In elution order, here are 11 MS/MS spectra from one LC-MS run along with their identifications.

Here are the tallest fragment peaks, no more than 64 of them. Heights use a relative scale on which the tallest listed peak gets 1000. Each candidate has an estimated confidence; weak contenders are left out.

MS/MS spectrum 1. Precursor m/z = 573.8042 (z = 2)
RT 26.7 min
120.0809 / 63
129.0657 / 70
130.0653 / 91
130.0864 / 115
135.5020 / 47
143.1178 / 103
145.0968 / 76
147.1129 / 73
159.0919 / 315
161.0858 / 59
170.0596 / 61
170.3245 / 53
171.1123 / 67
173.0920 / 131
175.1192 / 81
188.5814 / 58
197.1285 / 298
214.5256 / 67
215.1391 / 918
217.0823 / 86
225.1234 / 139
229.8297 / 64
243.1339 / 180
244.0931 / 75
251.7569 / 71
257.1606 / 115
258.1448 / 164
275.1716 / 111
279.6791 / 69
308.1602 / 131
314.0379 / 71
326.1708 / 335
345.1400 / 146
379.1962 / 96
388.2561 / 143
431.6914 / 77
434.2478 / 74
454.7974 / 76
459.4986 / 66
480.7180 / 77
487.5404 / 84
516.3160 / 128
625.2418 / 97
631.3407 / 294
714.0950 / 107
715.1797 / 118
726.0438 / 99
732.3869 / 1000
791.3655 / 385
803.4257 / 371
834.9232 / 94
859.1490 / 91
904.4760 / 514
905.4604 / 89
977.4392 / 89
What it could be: {"ELTATDQIQK": "99%"}
Mods: none
Molecular formula: C48H83N13O19
Precursor mass error: +0.9 ppm
Source protein: Ancillary SecYEG translocon subunit/Cell division coordinator CpoB TPR domain-containing protein (THSYN_01920, A0A2K8U2M4)
Taxon: Candidatus Thiodictyon
Stretches of unproven order: E1-L2
Matched peaks:
* 732.3869 = y(6)+
* 215.1391 = a(2)+
* 904.4760 = y(8)+
* 803.4257 = y(7)+
* 326.1708 = b(3)-H2O+
* 631.3407 = y(5)+
* 243.1339 = b(2)+
* 258.1448 = y(2)-NH3+
* 345.1400 = int(TDQ)
* 388.2561 = y(3)+
* 225.1234 = b(2)-H2O+
* 173.0920 = int(TA)
* 516.3160 = y(4)+
* 130.0864 = y(1)-NH3+
* 257.1606 = y(2)-H2O+
* 275.1716 = y(2)+
* 217.0823 = int(TD)
* 145.0968 = int(TA-CO)
* 244.0931 = int(DQ)
* 147.1129 = y(1)+

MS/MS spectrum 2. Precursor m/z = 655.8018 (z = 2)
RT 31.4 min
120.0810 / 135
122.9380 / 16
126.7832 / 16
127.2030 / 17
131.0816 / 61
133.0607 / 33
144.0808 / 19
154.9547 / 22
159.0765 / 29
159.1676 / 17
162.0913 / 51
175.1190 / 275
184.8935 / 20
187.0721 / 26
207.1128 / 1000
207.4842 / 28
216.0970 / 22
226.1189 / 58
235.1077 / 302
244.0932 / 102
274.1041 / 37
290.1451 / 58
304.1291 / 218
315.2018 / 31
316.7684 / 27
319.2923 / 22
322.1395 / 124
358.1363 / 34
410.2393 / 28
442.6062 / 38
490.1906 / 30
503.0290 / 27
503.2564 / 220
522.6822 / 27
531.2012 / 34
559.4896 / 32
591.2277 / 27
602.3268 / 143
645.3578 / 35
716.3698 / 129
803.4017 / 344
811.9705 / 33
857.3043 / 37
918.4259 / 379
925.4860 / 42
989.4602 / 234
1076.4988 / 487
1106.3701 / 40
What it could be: {"SFSADSNVNVDR": "99%"}
Mods: none
Molecular formula: C53H83N17O22
Precursor mass error: -0.6 ppm
Source protein: Uncharacterized protein (THSYN_31835, A0A2K8UJ11)
Taxon: Candidatus Thiodictyon
Stretches of unproven order: S1-F2, N9-V10
Matched peaks:
* 207.1128 = a(2)+
* 1076.4988 = y(10)+
* 918.4259 = y(8)+
* 803.4017 = y(7)+
* 235.1077 = b(2)+
* 175.1190 = y(1)+
* 989.4602 = y(9)+
* 503.2564 = y(4)+
* 304.1291 = b(3)-H2O+
* 602.3268 = y(5)+
* 120.0810 = imm. F
* 716.3698 = y(6)+
* 322.1395 = b(3)+
* 131.0816 = int(SA-CO)
* 290.1451 = y(2)+
* 274.1041 = int(SAD)
* 490.1906 = b(5)-H2O+
* 159.0765 = int(SA)
* 187.0721 = int(AD)

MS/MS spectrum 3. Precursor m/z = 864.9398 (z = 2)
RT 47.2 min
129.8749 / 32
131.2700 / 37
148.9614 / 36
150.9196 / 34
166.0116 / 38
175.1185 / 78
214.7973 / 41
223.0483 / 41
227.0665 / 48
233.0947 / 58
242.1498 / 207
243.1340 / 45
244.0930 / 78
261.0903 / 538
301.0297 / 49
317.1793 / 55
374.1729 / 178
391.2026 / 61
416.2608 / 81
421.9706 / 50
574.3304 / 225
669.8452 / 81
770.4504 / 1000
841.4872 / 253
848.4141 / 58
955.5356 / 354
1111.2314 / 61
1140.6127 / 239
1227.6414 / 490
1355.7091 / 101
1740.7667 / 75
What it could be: {"MELQSGQNAPVGTGALR": "99%"}
Mods: none
Molecular formula: C71H121N23O25S
Precursor mass error: +1.5 ppm
Source protein: TerD domain-containing protein (THSYN_05190, A0A2K8U488)
Taxon: Candidatus Thiodictyon
Stretches of unproven order: M1-E2, G6-Q7, P10-V11, G12-T13, G14-L16
Matched peaks:
* 770.4504 = y(8)+
* 261.0903 = b(2)+
* 1227.6414 = y(13)+
* 955.5356 = y(10)+
* 841.4872 = y(9)+
* 1140.6127 = y(12)+
* 574.3304 = y(6)+
* 242.1498 = int(LQ)
* 374.1729 = b(3)+
* 1355.7091 = y(14)+
* 416.2608 = y(4)+
* 669.8452 = y(14)-NH3++
* 175.1185 = y(1)+
* 233.0947 = a(2)+
* 243.1340 = int(EL)

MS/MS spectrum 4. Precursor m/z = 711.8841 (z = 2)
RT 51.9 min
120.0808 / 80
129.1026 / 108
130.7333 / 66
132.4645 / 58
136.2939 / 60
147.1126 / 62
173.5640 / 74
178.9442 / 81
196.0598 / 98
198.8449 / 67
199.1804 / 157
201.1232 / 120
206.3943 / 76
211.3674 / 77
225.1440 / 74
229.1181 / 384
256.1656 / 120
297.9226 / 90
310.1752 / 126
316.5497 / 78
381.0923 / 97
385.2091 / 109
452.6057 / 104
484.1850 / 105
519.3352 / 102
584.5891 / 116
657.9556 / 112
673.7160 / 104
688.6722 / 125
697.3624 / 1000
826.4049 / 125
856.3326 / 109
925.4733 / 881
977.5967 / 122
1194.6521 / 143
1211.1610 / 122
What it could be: {"EVVGIVEPSPPSGR": "90%"}
Mods: none
Molecular formula: C62H103N17O21
Precursor mass error: +1.5 ppm
Source protein: Uncharacterized protein (THSYN_28855, A0A2K8UG91)
Taxon: Candidatus Thiodictyon
Stretches of unproven order: E1-V2, V3-G4, P8-R14
Matched peaks:
* 697.3624 = y(7)+
* 925.4733 = y(9)+
* 229.1181 = b(2)+
* 1194.6521 = y(12)+
* 310.1752 = b(3)-H2O+
* 826.4049 = y(8)+
* 256.1656 = int(VVG)
* 201.1232 = a(2)+
* 385.2091 = b(4)+

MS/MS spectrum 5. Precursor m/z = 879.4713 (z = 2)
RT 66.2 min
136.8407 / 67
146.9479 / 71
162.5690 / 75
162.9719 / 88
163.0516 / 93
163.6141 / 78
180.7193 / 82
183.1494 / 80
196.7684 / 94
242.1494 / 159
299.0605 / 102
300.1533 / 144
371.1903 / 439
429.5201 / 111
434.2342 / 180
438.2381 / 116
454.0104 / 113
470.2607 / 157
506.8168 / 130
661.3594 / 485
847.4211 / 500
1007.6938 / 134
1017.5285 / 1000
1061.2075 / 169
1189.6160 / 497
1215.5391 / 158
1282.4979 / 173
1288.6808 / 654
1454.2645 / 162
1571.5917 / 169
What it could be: {"AAVEVVTAGLADGAVTASR": "90%"}
Mods: none
Molecular formula: C74H128N22O27
Precursor mass error: -2.2 ppm
Source protein: DJ-1 family protein (THSYN_00140, A0A2K8U1S1)
Taxon: Candidatus Thiodictyon
Stretches of unproven order: A1-V3, T7-A8, G9-L10, A11-D12, G13-V15, T16-R19
Matched peaks:
* 1017.5285 = y(11)+
* 1288.6808 = y(14)+
* 847.4211 = y(9)+
* 1189.6160 = y(13)+
* 661.3594 = y(7)+
* 371.1903 = b(4)+
* 434.2342 = y(4)+
* 242.1494 = b(3)+
* 470.2607 = b(5)+
* 300.1533 = int(AVE)

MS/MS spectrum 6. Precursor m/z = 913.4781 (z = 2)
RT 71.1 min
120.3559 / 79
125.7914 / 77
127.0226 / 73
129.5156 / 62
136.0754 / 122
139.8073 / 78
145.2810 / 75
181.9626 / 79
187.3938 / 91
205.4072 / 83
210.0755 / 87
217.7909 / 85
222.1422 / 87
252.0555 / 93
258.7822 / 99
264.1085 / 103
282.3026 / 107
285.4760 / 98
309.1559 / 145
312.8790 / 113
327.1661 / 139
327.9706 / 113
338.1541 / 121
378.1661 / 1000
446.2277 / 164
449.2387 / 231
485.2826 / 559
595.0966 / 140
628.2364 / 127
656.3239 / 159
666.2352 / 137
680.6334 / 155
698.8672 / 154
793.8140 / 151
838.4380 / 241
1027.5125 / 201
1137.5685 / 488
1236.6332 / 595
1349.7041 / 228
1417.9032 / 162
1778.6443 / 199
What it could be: {"VYDVIVNNASLVSNYR": "90%"}
Mods: none
Molecular formula: C81H128N22O26
Precursor mass error: +2.5 ppm
Source protein: Toluene tolerance protein (THSYN_02090, A0A2K8U2Q7)
Taxon: Candidatus Thiodictyon
Stretches of unproven order: V1-D3, N7-A9, S10-R16
Matched peaks:
* 378.1661 = b(3)+
* 1236.6332 = y(11)+
* 1137.5685 = y(10)+
* 838.4380 = y(7)+
* 1349.7041 = y(12)+
* 136.0754 = imm. Y

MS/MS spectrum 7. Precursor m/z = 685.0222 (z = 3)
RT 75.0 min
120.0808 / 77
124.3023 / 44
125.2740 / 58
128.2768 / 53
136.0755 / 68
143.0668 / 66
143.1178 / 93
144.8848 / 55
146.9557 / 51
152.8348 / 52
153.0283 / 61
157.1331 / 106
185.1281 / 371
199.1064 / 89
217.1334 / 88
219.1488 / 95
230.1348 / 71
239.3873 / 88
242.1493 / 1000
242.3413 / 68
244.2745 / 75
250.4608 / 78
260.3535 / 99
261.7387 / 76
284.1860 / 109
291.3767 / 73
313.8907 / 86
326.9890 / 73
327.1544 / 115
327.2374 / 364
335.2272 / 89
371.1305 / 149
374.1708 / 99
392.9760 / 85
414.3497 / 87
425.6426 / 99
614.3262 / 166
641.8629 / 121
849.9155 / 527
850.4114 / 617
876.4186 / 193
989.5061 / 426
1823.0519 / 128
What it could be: {"LAGLPFEQAHIFDSSPAPR": "90%"}
Mods: none
Molecular formula: C94H141N25O27
Precursor mass error: +0.9 ppm
Stretches of unproven order: L1-A2, P5-H10, F12-D13, S14-R19
Matched peaks:
* 242.1493 = b(3)+
* 850.4114 = y(15)++ isotope
* 849.9155 = y(15)++
* 989.5061 = y(9)+
* 185.1281 = b(2)+
* 876.4186 = y(8)+
* 614.3262 = y(6)+
* 157.1331 = a(2)+
* 374.1708 = int(PFE)
* 120.0808 = imm. F

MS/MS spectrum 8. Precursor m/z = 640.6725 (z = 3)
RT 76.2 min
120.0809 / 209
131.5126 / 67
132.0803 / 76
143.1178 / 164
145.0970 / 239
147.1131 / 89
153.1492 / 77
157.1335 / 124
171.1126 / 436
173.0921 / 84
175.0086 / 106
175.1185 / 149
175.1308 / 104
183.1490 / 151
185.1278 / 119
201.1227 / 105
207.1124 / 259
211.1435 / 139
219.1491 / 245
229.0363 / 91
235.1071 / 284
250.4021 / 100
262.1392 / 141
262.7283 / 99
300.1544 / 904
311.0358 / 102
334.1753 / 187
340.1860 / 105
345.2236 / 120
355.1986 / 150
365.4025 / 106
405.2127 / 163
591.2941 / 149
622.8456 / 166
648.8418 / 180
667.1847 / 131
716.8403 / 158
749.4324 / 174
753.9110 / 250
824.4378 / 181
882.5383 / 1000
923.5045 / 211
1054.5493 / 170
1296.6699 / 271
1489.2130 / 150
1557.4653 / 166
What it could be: {"VAENPIEIMVAEHAQLR": "99%"}
Mods: none
Molecular formula: C83H138N24O26S
Precursor mass error: +1.1 ppm
Source protein: Hemerythrin (THSYN_04950, A0A2K8U4A1)
Taxon: Candidatus Thiodictyon
Stretches of unproven order: V1-A2, P5-I6, E7-I8, A11-E12, H13-L16
Matched peaks:
* 300.1544 = b(3)+
* 171.1126 = b(2)+
* 1296.6699 = b(12)+
* 753.9110 = y(13)++
* 923.5045 = y(8)+
* 824.4378 = y(7)+
* 648.8418 = y(11)++
* 1054.5493 = y(9)+
* 143.1178 = a(2)+
* 175.1185 = y(1)+
* 340.1860 = int(PIE)

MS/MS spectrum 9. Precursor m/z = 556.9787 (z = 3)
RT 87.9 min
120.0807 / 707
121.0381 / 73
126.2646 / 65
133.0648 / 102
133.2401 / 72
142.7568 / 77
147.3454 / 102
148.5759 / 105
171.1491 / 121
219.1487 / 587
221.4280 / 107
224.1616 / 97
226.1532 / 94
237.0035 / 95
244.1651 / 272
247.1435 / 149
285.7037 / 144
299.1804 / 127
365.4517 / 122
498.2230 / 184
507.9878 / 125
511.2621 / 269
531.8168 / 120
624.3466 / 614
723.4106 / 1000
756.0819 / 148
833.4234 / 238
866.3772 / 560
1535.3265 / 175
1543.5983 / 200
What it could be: {"AARPDLVILDVMMPK": "90%"}
Mods: none
Molecular formula: C74H129N19O20S2
Precursor mass error: +2.4 ppm
Source protein: Two-component system response regulator (THSYN_20745, A0A2K8UDG7)
Taxon: Candidatus Thiodictyon
Stretches of unproven order: A1-R3, P4-D5, L9-M13, P14-K15
Matched peaks:
* 723.4106 = b(7)+
* 624.3466 = b(6)+
* 244.1651 = y(2)+
* 511.2621 = b(5)+
* 833.4234 = y(7)+
* 299.1804 = b(3)+
* 226.1532 = y(2)-H2O+

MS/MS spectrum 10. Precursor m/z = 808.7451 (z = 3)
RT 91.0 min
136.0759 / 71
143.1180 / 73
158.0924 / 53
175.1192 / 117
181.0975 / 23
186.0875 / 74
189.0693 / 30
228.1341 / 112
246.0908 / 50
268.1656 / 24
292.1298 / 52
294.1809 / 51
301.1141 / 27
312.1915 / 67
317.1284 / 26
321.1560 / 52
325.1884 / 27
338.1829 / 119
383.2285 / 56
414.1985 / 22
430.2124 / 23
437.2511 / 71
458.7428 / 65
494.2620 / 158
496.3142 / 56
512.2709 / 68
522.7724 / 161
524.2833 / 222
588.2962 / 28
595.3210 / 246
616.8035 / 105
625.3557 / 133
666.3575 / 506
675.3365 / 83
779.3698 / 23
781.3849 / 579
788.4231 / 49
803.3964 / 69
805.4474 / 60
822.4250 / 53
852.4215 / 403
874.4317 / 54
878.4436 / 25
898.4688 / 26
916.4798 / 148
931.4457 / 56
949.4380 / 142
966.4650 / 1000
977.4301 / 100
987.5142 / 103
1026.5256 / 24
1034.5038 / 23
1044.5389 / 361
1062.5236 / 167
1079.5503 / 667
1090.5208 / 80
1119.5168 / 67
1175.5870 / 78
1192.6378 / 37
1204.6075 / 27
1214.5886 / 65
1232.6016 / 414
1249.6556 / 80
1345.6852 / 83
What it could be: {"IPTLAEYQAGMGIINADAASVYR": "85%", "PITLAEYQAGMGIINADAASVYR": "15%"}
Mods: none
Molecular formula: C107H170N28O34S
Precursor mass error: -0.8 ppm
Source protein: Aconitate hydratase B (THSYN_10410, A0A2K8U8E1)
Taxon: Candidatus Thiodictyon
Stretches of unproven order: I1-T3, L4-A5
Matched peaks, taking the likeliest candidate:
* 966.4650 = y(9)+
* 1079.5503 = y(10)+
* 781.3849 = y(7)+
* 666.3575 = y(6)+
* 1232.6016 = b(12)+
* 852.4215 = y(8)+
* 1044.5389 = b(10)+
* 595.3210 = y(5)+
* 524.2833 = y(4)+
* 1062.5236 = y(10)-NH3+
* 916.4798 = b(8)+
* 949.4380 = y(9)-NH3+
* 625.3557 = b(6)+
* 338.1829 = y(2)+
* 175.1192 = y(1)+
* 228.1341 = int(IN)
* 987.5142 = b(9)+
* 1345.6852 = b(13)+
* 675.3365 = int(PTLAEY)
* 1249.6556 = y(12)+
* 1175.5870 = b(11)+
* 186.0875 = int(NA)
* 437.2511 = y(3)+
* 136.0759 = imm. Y
* 512.2709 = int(PTLAE)
* 312.1915 = b(3)+
* 1214.5886 = b(12)-H2O+
* 383.2285 = int(PTLA)
* 496.3142 = b(5)+
* 158.0924 = y(1)-NH3+
* 321.1560 = y(2)-NH3+
* 292.1298 = int(YQ)
* 294.1809 = b(3)-H2O+
* 246.0908 = int(GMG)
* 788.4231 = b(7)+
* 1192.6378 = y(11)+
* 189.0693 = int(GM)
* 301.1141 = int(NAD)
* 1204.6075 = a(12)+
* 317.1284 = int(AGMG)
* 898.4688 = b(8)-H2O+
* 1026.5256 = b(10)-H2O+
* 414.1985 = int(INAD)

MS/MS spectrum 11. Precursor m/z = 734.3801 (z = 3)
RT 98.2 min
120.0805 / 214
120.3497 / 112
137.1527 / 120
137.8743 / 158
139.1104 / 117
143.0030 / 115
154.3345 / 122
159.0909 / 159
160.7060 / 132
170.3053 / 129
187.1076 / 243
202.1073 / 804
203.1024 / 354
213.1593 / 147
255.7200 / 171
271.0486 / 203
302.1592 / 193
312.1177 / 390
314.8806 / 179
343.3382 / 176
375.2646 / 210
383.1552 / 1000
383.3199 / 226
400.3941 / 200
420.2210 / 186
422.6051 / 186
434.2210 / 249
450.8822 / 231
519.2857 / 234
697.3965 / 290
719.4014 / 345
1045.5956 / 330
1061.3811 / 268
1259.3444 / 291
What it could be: {"(pyro)-QAEAFEAAQNLGLGVSLVSTGR": "90%"}
Mods: cyclisation to pyroglutamate on the N-terminus
Molecular formula: C95H153N27O33
Precursor mass error: +2.8 ppm
Source protein: Uncharacterized protein (THSYN_18870, A0A2K8UB85)
Taxon: Candidatus Thiodictyon
Stretches of unproven order: Q1-E3, F5-L11, G12-V15, S16-L17, S19-R22
Matched peaks:
* 383.1552 = b(4)+
* 312.1177 = b(3)+
* 719.4014 = y(7)+
* 1045.5956 = y(11)+
* 519.2857 = y(5)+
* 120.0805 = imm. F
* 420.2210 = y(4)+

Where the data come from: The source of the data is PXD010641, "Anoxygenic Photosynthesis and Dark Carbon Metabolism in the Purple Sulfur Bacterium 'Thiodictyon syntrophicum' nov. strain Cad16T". Species of origin: Candidatus Thiodictyon syntrophicum str. Cad16. Purple sulfur bacterium str. Cad16T cultures were incubated in dialysis bags in the Lake Cadagno chemocline for three months. Samples were taken during day (light) and night (dark) to compare the proteome by label-free quantitative proteomics. Sample details: strain: Cad16T; genome: GCA_002813775.1; material: cells from in situ dialysis bag culture; medium: autotrophic Pfennig's medium II; setting: Lake Cadagno chemocline, in situ. The sample was digested using trypsin. Note that the data were acquired on Q Exactive with HCD fragmentation.